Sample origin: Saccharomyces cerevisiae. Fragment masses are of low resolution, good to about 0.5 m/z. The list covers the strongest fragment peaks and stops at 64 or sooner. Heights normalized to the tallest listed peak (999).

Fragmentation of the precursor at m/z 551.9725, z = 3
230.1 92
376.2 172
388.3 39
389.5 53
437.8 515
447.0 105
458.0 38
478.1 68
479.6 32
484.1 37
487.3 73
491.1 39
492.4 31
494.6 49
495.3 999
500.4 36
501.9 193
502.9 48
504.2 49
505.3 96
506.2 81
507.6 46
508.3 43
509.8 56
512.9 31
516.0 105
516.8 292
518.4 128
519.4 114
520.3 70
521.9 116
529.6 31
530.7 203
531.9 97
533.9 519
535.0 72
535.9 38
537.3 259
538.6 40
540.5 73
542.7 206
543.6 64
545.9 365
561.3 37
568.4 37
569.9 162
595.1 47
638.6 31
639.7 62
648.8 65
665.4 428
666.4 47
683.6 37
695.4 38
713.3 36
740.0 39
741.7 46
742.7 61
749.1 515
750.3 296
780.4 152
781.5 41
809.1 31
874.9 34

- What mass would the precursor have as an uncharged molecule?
  It is 1652.896 Da, since (m/z − 1.00728) × 3 gives that value.

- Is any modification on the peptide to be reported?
  Yes, this peptide carries a TMT 6/10/11-plex tag on the N-terminus, carbamidomethylation on C7 and a TMT 6/10/11-plex tag on K9.

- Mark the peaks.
  376.2 (y1 +K(tmt)), 505.3 (y2 +E), 665.4 (y3 +C(cam)), 780.4 (y4 +D), 521.9 (y6 2+ +FD), 437.8 (b5 2+), 495.3 (b6 2+ +D), 545.9 (precursor-H2O 3+), 666.4 (y3 iso1), 781.5 (y4 iso1)

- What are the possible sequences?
  (tmt)-IRIFDDC(cam)EK(tmt) (0.98)

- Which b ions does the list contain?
  b5 and b6.

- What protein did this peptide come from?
  tRNA-dihydrouridine(16/17) synthase [NAD(P)(+)] (DUS1, P53759), residues 161 to 169.